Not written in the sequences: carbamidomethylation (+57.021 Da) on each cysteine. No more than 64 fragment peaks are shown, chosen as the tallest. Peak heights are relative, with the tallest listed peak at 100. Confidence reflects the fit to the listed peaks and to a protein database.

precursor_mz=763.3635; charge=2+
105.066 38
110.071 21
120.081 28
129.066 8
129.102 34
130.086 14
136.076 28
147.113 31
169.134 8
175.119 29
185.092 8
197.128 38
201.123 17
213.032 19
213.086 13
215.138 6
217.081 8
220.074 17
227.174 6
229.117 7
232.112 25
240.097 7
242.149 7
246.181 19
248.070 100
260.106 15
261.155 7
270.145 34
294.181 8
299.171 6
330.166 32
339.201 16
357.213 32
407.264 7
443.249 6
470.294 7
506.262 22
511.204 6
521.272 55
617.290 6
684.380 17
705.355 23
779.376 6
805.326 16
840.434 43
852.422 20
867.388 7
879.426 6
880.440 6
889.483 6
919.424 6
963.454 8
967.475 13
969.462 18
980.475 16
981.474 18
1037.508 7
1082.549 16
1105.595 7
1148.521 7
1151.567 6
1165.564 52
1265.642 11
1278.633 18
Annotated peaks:
| m/z | ion |
|---|---|
| 147.113 | y_1 |
| 246.181 | y_2 |
| 506.262 | y_4 |
| 705.355 | y_6 |
| 852.422 | y_7 |
| 980.475 | y_8 |
| 1165.564 | y_10 |
| 1278.633 | y_11 |
| 248.070 | b_2 |
| 129.102 | y_1-H2O |
| 130.086 | y_1-NH3 |
| 357.213 | y_3-H2O |
| 617.290 | y_5-NH3 |
| 963.454 | y_8-NH3 |
| 1148.521 | y_10-NH3 |
| 220.074 | a_2 |
| 299.171 | int. IGQ |
| 120.081 | imm F |
| 981.474 | y_8 isotope |
Candidate sequences:
  SCIGQQFAQMEVK | secure
Formula: C64H104N18O21S2
Calculated monoisotopic mass: 1524.7065 Da
Intensity explained: 41%
Bond coverage: 8 of 12
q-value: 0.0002
Organism: Mus musculus
Precursor neutral mass: 1524.712 Da

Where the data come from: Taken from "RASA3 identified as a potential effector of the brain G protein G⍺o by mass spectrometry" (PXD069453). Sample organism: Mus musculus. Recorded for this sample: material: whole brain lysate immunoprecipitate; treatment: anti-Gαo IP, GTPγS; dose: 100 µM nucleotide; extract: gel plug in-gel tryptic digest. The peptides result from digestion with trypsin. The experiment used Q Exactive Plus as its mass spectrometer.